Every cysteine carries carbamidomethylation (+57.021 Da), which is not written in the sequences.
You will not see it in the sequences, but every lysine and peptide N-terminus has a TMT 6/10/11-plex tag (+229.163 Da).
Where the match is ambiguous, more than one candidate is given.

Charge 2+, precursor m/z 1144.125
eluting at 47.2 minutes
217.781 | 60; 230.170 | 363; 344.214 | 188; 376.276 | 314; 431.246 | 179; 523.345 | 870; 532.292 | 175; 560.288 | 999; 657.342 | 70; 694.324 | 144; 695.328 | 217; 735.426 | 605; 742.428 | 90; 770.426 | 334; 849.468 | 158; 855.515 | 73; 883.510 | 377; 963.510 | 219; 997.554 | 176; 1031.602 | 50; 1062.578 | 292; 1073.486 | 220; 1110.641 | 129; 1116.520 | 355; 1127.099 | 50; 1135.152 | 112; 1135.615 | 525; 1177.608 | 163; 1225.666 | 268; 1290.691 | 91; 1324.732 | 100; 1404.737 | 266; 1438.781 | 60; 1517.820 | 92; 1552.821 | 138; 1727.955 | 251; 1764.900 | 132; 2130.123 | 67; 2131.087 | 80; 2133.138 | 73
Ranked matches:
- NSEPLINLDVNNPDFK | 99%
Modified residues: only the fixed ones
Formula: C96[13C]8H165N23[15N]2O32
Monoisotopic mass: 2286.2262 Da
Share of listed intensity explained: 84%
Cleavages seen: 14 of 15
Fragment matches:
217.781 | 60 = unassigned; 230.170 | 363 = cleaved tag; 344.214 | 188 = b1; 376.276 | 314 = y1; 431.246 | 179 = b2; 523.345 | 870 = y2; 532.292 | 175 = a3; 560.288 | 999 = b3; 657.342 | 70 = b4; 694.324 | 144 = unassigned; 695.328 | 217 = unassigned; 735.426 | 605 = y4; 742.428 | 90 = a5; 770.426 | 334 = b5; 849.468 | 158 = y5; 855.515 | 73 = a6; 883.510 | 377 = b6; 963.510 | 219 = y6; 997.554 | 176 = b7; 1031.602 | 50 = unassigned; 1062.578 | 292 = y7; 1073.486 | 220 = unassigned; 1110.641 | 129 = b8; 1116.520 | 355 = unassigned; 1127.099 | 50 = unassigned; 1135.152 | 112 = unassigned; 1135.615 | 525 = precursor-NH3^2+; 1177.608 | 163 = y8; 1225.666 | 268 = b9; 1290.691 | 91 = y9; 1324.732 | 100 = b10; 1404.737 | 266 = y10; 1438.781 | 60 = b11; 1517.820 | 92 = y11; 1552.821 | 138 = b12; 1727.955 | 251 = y13; 1764.900 | 132 = b14; 2130.123 | 67 = unassigned; 2131.087 | 80 = unassigned; 2133.138 | 73 = unassigned

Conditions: Organism of origin: Rattus norvegicus. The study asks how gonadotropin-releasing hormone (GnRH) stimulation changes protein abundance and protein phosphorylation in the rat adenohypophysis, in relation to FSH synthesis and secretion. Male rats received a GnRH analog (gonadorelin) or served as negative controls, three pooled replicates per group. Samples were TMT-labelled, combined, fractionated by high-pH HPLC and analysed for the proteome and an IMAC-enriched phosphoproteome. Sample conditions: material: adenohypophysis; multiplexed conditions: negative control and GnRH (gonadorelin) treated. The proteins had been digested by trypsin. The instrument in this experiment was Q Exactive HF; ions were fragmented by HCD.